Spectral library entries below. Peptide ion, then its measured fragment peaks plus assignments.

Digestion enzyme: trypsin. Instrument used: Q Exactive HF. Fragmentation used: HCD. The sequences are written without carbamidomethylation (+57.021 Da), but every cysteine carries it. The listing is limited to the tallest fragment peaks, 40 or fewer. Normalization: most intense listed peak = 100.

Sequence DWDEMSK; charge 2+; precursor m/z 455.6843
120.081 28
129.102 33 y1-H2O
130.065 25
130.086 15 y1-NH3
132.081 35
136.075 12
143.045 45
147.112 27 y1
158.083 6
159.090 14 W immonium
169.076 7
170.060 9
175.118 16
187.086 27
214.752 17
216.133 14 y2-H2O
217.081 6 int DE-CO
234.144 51 y2
239.081 8
244.165 18
245.076 31 int DE
256.106 12
257.090 6
267.149 7
274.118 100 a2
276.100 7
284.101 19 b2-H2O
301.667 7
302.112 15 b2
308.654 6
365.184 29 y3
376.115 10 int DEM
389.657 6 y6-NH3²⁺
476.217 11 y4-H2O
494.227 16 y4
519.253 7
579.268 7
591.237 7 y5-H2O
609.253 72 y5
616.303 11
Probability correct: 0.99